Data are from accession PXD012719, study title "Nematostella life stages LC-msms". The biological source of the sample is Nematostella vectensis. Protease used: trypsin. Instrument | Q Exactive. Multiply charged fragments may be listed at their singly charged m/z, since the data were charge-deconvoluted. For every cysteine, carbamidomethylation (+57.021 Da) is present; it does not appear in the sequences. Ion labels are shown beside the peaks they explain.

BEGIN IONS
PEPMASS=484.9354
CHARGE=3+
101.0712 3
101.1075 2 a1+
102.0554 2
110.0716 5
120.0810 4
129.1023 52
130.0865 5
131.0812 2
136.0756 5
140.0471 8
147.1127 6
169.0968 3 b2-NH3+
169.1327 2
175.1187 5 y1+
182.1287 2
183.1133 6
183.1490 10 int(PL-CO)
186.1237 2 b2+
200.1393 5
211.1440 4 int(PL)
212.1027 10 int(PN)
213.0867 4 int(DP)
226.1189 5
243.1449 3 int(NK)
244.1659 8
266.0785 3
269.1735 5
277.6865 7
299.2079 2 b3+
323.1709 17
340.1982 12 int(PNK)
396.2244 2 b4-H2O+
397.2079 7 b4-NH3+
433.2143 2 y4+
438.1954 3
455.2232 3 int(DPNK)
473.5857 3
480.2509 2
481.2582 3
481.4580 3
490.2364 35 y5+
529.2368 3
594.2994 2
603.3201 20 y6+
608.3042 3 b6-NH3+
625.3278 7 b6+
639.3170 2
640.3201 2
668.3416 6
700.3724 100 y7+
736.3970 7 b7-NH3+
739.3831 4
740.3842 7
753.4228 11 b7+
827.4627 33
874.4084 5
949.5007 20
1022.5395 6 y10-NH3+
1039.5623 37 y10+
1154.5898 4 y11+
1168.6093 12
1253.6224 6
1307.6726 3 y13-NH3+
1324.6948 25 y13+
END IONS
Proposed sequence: KGLDPNKPLGSNGR, 0.99
Calculated monoisotopic mass: 1451.7845 Da
Backbone bonds with an ion: 10 of 13
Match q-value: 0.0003
Species: Nematostella vectensis
Order not shown by the fragments: P5-N6, S11-G13